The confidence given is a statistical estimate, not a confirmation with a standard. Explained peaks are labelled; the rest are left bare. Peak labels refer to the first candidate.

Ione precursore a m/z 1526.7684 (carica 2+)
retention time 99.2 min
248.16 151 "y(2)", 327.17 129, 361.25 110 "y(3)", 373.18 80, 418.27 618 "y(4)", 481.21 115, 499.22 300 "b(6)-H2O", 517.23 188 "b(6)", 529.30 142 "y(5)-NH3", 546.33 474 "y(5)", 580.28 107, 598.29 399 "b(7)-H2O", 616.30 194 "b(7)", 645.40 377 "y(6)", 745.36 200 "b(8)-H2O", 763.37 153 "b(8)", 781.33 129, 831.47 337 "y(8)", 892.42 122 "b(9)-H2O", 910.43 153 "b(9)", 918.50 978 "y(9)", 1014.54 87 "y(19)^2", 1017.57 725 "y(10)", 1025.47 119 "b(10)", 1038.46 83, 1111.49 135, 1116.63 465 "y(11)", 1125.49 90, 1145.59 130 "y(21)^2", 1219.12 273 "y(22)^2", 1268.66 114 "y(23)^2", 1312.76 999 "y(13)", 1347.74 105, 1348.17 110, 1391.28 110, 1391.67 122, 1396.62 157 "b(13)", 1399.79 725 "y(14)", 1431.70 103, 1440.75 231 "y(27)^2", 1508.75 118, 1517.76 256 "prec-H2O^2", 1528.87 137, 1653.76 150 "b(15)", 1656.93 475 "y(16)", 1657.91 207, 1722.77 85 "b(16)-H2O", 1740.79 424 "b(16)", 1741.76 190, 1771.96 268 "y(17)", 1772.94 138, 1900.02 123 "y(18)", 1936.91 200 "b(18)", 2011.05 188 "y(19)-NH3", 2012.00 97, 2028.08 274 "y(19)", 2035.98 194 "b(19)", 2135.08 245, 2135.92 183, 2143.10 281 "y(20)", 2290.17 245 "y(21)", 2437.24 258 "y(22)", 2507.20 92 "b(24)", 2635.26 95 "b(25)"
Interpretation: GDVSGTVFFDQQDEKSPVVVSGEVQGLTK [99%]
Modified residues: none | Formula: C133H210N34O48 | Theoretical neutral mass: 3051.5037 Da | Error: +6.1 ppm | Measured neutral mass: 3051.522 Da

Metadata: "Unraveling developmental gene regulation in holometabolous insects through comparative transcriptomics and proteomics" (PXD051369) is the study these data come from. In terms of species, the sample is from Bombyx mori. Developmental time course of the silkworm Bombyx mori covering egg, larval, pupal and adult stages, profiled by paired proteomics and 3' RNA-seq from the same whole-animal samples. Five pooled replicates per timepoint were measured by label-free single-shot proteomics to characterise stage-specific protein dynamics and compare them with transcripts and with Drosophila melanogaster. Conditions of this sample: material: whole animal; time: egg, freshly laid (white); stage: egg. Digestion protease: trypsin. These are HCD spectra acquired on Orbitrap Exploris 480.